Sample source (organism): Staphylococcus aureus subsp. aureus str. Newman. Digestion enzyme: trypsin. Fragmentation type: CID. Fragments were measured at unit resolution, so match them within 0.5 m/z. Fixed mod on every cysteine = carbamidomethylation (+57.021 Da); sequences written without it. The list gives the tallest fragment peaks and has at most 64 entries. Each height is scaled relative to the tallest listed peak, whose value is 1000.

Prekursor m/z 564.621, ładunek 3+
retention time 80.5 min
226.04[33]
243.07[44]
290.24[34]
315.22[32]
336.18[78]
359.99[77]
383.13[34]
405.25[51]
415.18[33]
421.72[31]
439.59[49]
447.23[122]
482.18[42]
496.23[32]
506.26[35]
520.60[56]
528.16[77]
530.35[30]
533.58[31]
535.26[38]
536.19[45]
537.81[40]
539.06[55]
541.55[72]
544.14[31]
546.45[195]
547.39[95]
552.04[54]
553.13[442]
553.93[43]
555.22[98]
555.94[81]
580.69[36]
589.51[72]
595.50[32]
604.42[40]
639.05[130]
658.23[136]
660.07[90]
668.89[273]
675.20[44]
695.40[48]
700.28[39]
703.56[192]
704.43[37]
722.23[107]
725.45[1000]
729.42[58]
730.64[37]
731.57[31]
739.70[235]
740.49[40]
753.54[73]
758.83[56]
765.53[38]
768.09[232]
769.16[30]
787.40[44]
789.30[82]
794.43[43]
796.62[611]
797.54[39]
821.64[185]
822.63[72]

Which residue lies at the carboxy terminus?
That is lysine (K).

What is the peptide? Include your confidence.
NQIEDELQYPGHIK[Label:13C(6)15N(2)]
Confidence: very high, 99%
Next best: nothing close

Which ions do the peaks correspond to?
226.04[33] n/a
243.07[44] b2
290.24[34] n/a
315.22[32] n/a
336.18[78] n/a
359.99[77] n/a
383.13[34] n/a
405.25[51] y3
415.18[33] n/a
421.72[31] n/a
439.59[49] n/a
447.23[122] n/a
482.18[42] n/a
496.23[32] n/a
506.26[35] n/a
520.60[56] n/a
528.16[77] n/a
530.35[30] n/a
533.58[31] n/a
535.26[38] n/a
536.19[45] n/a
537.81[40] n/a
539.06[55] n/a
541.55[72] n/a
544.14[31] n/a
546.45[195] n/a
547.39[95] n/a
552.04[54] n/a
553.13[442] n/a
553.93[43] n/a
555.22[98] n/a
555.94[81] n/a
580.69[36] n/a
589.51[72] n/a
595.50[32] n/a
604.42[40] n/a
639.05[130] n/a
658.23[136] n/a
660.07[90] y11-H2O++
668.89[273] y11++
675.20[44] n/a
695.40[48] n/a
700.28[39] n/a
703.56[192] n/a
704.43[37] n/a
722.23[107] y6
725.45[1000] y12++
729.42[58] b6
730.64[37] n/a
731.57[31] n/a
739.70[235] n/a
740.49[40] n/a
753.54[73] n/a
758.83[56] n/a
765.53[38] n/a
768.09[232] n/a
769.16[30] n/a
787.40[44] n/a
789.30[82] y13++
794.43[43] n/a
796.62[611] n/a
797.54[39] n/a
821.64[185] n/a
822.63[72] n/a

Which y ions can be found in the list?
y3, y6, y11, y12 and y13.

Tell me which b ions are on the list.
b2 and b6.